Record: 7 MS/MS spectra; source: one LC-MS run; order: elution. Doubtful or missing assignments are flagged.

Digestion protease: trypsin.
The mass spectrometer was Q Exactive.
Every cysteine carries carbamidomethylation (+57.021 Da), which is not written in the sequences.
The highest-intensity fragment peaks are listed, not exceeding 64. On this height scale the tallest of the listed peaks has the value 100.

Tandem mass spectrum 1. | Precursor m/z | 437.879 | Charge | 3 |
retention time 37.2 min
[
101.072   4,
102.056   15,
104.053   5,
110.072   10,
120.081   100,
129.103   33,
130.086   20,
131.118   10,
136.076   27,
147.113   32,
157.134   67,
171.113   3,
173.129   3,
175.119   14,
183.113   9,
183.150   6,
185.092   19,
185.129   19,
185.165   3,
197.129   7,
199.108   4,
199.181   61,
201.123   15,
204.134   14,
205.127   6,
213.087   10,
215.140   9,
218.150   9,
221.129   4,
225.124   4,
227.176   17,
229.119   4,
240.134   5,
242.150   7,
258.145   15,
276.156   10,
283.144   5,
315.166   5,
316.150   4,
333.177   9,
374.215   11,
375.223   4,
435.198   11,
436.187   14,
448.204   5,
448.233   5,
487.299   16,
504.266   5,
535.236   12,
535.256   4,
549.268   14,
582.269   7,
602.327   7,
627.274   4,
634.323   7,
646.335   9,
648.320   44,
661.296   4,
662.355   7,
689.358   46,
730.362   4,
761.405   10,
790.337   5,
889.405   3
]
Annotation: imm(E) at 102.056; imm(F) at 120.081; y1-H2O at 129.103; y1-NH3 at 130.086; imm(Y) at 136.076; y1 at 147.113; y2-H2O at 258.145; y2 at 276.156; a2 at 283.144; y3 at 375.223; internal YRD at 435.198; y4 at 504.266; b4 at 582.269; y6 at 730.362
Putative peptide: FYRDPEEVEK (confidence 0.90)
PTMs: none; Residues the ladder does not order: F1-D4, P5-E6

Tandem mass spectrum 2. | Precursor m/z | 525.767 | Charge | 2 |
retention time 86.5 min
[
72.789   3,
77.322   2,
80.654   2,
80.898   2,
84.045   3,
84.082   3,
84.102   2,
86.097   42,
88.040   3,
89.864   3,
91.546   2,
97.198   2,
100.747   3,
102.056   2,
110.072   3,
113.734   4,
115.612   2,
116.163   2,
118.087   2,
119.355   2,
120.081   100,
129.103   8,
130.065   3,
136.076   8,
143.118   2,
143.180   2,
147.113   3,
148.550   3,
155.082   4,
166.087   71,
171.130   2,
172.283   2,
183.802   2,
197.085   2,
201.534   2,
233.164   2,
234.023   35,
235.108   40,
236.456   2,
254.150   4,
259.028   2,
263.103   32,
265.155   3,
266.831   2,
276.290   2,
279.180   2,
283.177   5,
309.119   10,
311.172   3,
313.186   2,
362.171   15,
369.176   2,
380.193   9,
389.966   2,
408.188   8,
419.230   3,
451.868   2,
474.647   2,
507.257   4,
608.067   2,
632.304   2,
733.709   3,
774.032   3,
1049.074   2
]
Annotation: a1 at 88.040; imm(F) at 120.081; internal GP at 155.082; y1 at 166.087; a2 at 235.108; internal PGV at 254.150; b2 at 263.103; y2 at 265.155; internal GPGV at 311.172; internal VVN at 313.186; b3 at 362.171; y4 at 419.230; b6 at 632.304
Putative peptide: DFVVNGPGVF (confidence 0.98)
PTMs: none; Residues the ladder does not order: D1-F2, V4-G6, P7-G8

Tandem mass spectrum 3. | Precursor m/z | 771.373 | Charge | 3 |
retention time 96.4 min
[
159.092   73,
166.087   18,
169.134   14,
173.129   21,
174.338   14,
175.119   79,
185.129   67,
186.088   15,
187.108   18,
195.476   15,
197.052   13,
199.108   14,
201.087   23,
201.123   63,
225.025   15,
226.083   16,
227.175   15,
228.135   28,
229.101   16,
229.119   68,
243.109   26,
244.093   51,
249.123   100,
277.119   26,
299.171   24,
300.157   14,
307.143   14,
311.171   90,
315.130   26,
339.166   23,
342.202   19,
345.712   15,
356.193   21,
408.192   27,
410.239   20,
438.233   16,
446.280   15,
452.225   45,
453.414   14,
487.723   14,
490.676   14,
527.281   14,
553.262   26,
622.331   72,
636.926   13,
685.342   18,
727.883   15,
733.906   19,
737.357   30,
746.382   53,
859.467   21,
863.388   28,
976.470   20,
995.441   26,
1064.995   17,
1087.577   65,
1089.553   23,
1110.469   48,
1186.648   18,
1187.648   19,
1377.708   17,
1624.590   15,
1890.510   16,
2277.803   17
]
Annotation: y1 at 175.119; b2 at 185.129; b3 at 299.171; internal DLL at 342.202; y5 at 622.331; y6 at 737.357; b8 at 863.388; b9 at 976.470; y8 at 995.441; b10 at 1089.553; y9 at 1110.469
Putative peptide: AINEALNDLLIDEEDYNGLR plus a sodium ion in place of a proton (+21.982 Da), site not determined (confidence 0.90)

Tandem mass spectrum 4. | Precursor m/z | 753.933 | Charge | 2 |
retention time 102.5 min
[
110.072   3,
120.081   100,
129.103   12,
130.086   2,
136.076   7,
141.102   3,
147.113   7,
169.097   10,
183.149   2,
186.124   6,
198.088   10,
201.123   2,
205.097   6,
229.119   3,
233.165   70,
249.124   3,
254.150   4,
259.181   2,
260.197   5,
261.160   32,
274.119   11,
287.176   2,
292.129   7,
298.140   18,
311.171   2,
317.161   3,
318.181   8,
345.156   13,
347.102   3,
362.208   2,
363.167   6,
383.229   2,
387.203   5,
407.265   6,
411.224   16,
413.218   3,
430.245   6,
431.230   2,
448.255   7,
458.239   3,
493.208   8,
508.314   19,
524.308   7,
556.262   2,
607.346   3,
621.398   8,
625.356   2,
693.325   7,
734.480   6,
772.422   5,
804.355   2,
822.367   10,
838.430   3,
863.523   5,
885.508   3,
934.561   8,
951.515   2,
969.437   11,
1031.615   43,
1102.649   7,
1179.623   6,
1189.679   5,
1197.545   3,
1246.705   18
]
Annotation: imm(F) at 120.081; y1-H2O at 129.103; y1-NH3 at 130.086; internal AP-CO at 141.102; y1 at 147.113; internal AP at 169.097; internal FG at 205.097; a2 at 233.165; internal TF at 249.124; y2 at 260.197; b2 at 261.160; internal FGS-H2O at 274.119; internal FGS at 292.129; internal PAE at 298.140; b3 at 318.181; internal ITF at 362.208; internal FGSA at 363.167; b4-H2O at 387.203; y3 at 407.265; internal PAEI at 411.224; b5-H2O at 458.239; y4 at 508.314; internal PAEII at 524.308; y5 at 621.398; internal PAEIIT at 625.356; y6 at 734.480; y7 at 863.523; y8 at 934.561; y9 at 1031.615; y10 at 1102.649; y11 at 1189.679; y12 at 1246.705
Putative peptide: LFGSAPAEIITFLK (confidence 0.75)

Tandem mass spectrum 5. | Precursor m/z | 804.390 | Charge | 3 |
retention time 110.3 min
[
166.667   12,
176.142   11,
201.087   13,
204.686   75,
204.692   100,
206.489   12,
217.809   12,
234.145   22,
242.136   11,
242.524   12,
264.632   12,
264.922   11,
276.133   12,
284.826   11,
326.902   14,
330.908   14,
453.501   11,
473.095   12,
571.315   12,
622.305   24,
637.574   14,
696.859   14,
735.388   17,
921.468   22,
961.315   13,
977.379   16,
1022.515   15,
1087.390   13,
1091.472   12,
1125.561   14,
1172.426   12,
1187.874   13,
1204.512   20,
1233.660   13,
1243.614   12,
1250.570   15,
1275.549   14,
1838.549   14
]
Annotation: y2 at 234.145; y6 at 622.305; y7 at 735.388; y8 at 921.468; b8 at 977.379; y9 at 1022.515; b10 at 1204.512; b11 at 1275.549
Putative peptide: MVSFHEDMINALTWLTSAESK at M+1 (confidence 0.90)
PTMs: none; Residues the ladder does not order: M1-M8, I9-N10, T16-E19, S20-K21

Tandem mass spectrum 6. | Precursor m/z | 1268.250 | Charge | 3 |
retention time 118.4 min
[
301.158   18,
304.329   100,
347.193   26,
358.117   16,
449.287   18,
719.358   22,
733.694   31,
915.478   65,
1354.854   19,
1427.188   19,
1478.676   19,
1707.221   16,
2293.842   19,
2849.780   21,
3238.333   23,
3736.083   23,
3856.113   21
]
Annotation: y3 at 347.193; y7 at 719.358; y9 at 915.478; y14 at 1478.676
Putative peptide: FVIDLDDFQMWLNNTQNEVASEEM[Oxidation]PVSLGDAEK at M+2 (confidence 0.50)

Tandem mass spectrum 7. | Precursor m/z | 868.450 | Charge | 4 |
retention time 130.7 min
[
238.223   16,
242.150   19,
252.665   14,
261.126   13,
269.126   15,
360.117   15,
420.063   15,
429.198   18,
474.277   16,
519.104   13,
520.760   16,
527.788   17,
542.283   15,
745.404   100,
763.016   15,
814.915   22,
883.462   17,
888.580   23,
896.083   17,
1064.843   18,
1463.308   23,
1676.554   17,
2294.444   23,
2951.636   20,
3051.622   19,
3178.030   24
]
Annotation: internal GAI at 242.150; b4 at 429.198; b5 at 542.283; y6 at 745.404; y15++ at 814.915
Putative peptide: GIEEILDNEGTTTGAIILGALMTTATHPLTCVR at M+2 (confidence 0.60)